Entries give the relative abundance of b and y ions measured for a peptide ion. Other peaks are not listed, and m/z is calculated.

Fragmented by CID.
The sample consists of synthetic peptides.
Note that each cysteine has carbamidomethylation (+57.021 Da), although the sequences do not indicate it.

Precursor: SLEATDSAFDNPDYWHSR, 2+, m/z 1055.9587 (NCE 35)
```
• (330.166,1) "b3"
• (399.210,16) "y3"
• (401.203,3) "b4"
• (502.251,3) "b5"
• (585.289,34) "y4"
• (595.255,1) "y9++"
• (617.278,7) "b6"
• (668.789,6) "y10++"
• (704.307,6) "y11++"
• (704.310,6) "b7"
• (747.823,7) "y12++"
• (748.353,68) "y5"
• (775.347,11) "b8"
• (805.337,4) "y13++"
• (855.861,11) "y14++"
• (863.379,8) "y6"
• (922.415,8) "b9"
• (925.387,1) "b16++"
• (955.901,18) "y16++"
• (960.432,100) "y7"
• (1012.443,2) "y17++"
• (1037.442,24) "b10"
• (1074.475,97) "y8"
• (1151.485,12) "b11"
• (1189.502,47) "y9"
• (1248.538,2) "b12"
• (1336.571,57) "y10"
• (1363.565,11) "b13"
• (1407.608,24) "y11"
• (1494.640,44) "y12"
• (1526.628,8) "b14"
• (1609.667,15) "y13"
• (1710.714,8) "y14"
• (1712.708,7) "b15"
• (1781.751,2) "y15"
• (1849.766,12) "b16"
• (1910.794,1) "y16"
• (1936.798,4) "b17"
```

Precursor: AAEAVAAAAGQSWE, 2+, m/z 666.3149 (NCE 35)
```
• (272.124,6) "b3"
• (334.140,7) "y2"
• (343.161,12) "b4"
• (421.172,11) "y3"
• (442.230,46) "b5"
• (513.267,34) "b6"
• (549.230,8) "y4"
• (584.304,92) "b7"
• (606.252,50) "y5"
• (655.341,45) "b8"
• (677.289,61) "y6"
• (726.378,55) "b9"
• (748.326,100) "y7"
• (783.400,12) "b10"
• (819.363,43) "y8"
• (890.400,92) "y9"
• (911.458,18) "b11"
• (989.469,8) "y10"
• (998.490,13) "b12"
• (1060.506,7) "y11"
• (1184.569,16) "b13"
```

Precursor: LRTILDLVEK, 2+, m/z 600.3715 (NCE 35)
```
• (270.192,3) "b2"
• (276.155,14) "y2"
• (299.208,1) "b5++"
• (302.171,1) "y5++"
• (356.721,1) "b6++"
• (371.240,1) "b3"
• (375.224,8) "y3"
• (413.263,5) "b7++"
• (415.255,1) "y7++"
• (462.797,1) "b8++"
• (465.779,2) "y8++"
• (484.324,3) "b4"
• (488.308,73) "y4"
• (527.319,1) "b9++"
• (543.830,1) "y9++"
• (597.408,1) "b5"
• (603.335,1) "y5"
• (712.435,100) "b6"
• (716.419,4) "y6"
• (825.519,31) "b7"
• (829.503,3) "y7"
• (924.588,69) "b8"
• (930.551,10) "y8"
• (1053.630,51) "b9"
• (1086.652,1) "y9"
```

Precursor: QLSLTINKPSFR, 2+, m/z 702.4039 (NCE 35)
```
• (242.150,7) "b2"
• (322.187,2) "y2"
• (329.182,10) "b3"
• (409.219,5) "y3"
• (431.251,2) "y7++"
• (442.266,4) "b4"
• (481.775,9) "y8++"
• (498.298,4) "b9++"
• (506.272,100) "y4"
• (538.317,11) "y9++"
• (541.814,2) "b10++"
• (543.314,6) "b5"
• (581.833,46) "y10++"
• (615.348,2) "b11++"
• (634.367,29) "y5"
• (638.375,35) "y11++"
• (656.398,15) "b6"
• (748.410,54) "y6"
• (770.441,4) "b7"
• (861.494,36) "y7"
• (898.536,10) "b8"
• (962.542,44) "y8"
• (995.588,1) "b9"
• (1075.626,12) "y9"
• (1082.620,1) "b10"
• (1162.658,27) "y10"
• (1229.689,3) "b11"
• (1275.742,1) "y11"
```

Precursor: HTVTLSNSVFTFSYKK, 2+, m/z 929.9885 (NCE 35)
```
• (275.208,2) "y2"
• (338.182,12) "b3"
• (438.271,22) "y3"
• (439.230,14) "b4"
• (470.248,24) "b9++"
• (510.282,7) "y8++"
• (525.303,36) "y4"
• (552.314,26) "b5"
• (594.306,13) "b11++"
• (639.346,19) "b6"
• (654.335,25) "y11++"
• (672.372,48) "y5"
• (711.357,13) "b13++"
• (753.389,11) "b7"
• (761.401,32) "y13++"
• (773.419,40) "y6"
• (810.935,24) "y14++"
• (840.421,34) "b8"
• (856.936,48) "b15++"
• (861.459,77) "y15++"
• (920.488,35) "y7"
• (939.489,17) "b9"
• (1019.556,20) "y8"
• (1086.558,31) "b10"
• (1106.588,24) "y9"
• (1187.605,18) "b11"
• (1220.631,45) "y10"
• (1307.663,100) "y11"
• (1334.674,25) "b12"
• (1420.747,38) "y12"
• (1421.706,33) "b13"
• (1521.795,48) "y13"
• (1584.769,16) "b14"
• (1620.863,47) "y14"
• (1712.864,4) "b15"
• (1721.911,7) "y15"
```

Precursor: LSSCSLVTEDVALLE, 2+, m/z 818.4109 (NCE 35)
```
• (261.145,14) "y2"
• (288.155,2) "b3"
• (374.229,5) "y3"
• (445.266,10) "y4"
• (448.186,3) "b4"
• (535.218,8) "b5"
• (544.334,27) "y5"
• (648.302,17) "b6"
• (659.361,50) "y6"
• (747.371,100) "b7"
• (788.404,27) "y7"
• (848.418,9) "b8"
• (889.451,94) "y8"
• (977.461,28) "b9"
• (988.520,20) "y9"
• (1101.604,9) "y10"
• (1188.636,3) "y11"
• (1191.556,24) "b11"
• (1262.593,26) "b12"
• (1348.667,10) "y12"
• (1375.677,48) "b13"
• (1488.761,2) "b14"
```

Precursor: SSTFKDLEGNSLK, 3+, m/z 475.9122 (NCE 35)
```
• (147.113,3) "y1"
• (174.118,1) "y3++"
• (175.071,7) "b2"
• (231.140,1) "y4++"
• (259.650,1) "y5++"
• (260.197,1) "y2"
• (276.119,1) "b3"
• (276.145,1) "b5++"
• (324.172,2) "y6++"
• (333.658,1) "b6++"
• (347.229,1) "y3"
• (380.714,3) "y7++"
• (390.200,4) "b7++"
• (423.187,1) "b4"
• (438.227,2) "y8++"
• (454.722,9) "b8++"
• (461.272,3) "y4"
• (502.275,3) "y9++"
• (518.293,14) "y5"
• (551.282,1) "b5"
• (575.809,23) "y10++"
• (583.770,2) "b11++"
• (626.333,100) "y11++"
• (640.312,1) "b12++"
• (647.336,8) "y6"
• (666.309,2) "b6"
• (669.849,7) "y12++"
• (760.420,1) "y7"
• (779.393,2) "b7"
• (875.447,1) "y8"
• (908.436,1) "b8"
• (965.457,1) "b9"
```

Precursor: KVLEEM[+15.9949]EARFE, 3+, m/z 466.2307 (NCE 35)
```
• (148.060,33) "y1"
• (171.131,2) "b3++"
• (226.119,8) "y3++"
• (228.171,9) "b2"
• (295.129,21) "y2"
• (300.174,4) "b5++"
• (326.158,7) "y5++"
• (341.255,26) "b3"
• (373.691,19) "b6++"
• (399.676,33) "y6++"
• (438.213,70) "b7++"
• (451.230,93) "y3"
• (470.297,10) "b4"
• (473.731,3) "b8++"
• (522.267,40) "y4"
• (528.719,12) "y8++"
• (551.782,21) "b9++"
• (585.261,18) "y9++"
• (599.340,24) "b5"
• (625.316,100) "b10++"
• (634.795,12) "y10++"
• (651.310,45) "y5"
• (746.375,7) "b6"
• (798.345,2) "y6"
• (875.418,2) "b7"
• (927.388,1) "y7"
• (946.455,1) "b8"
```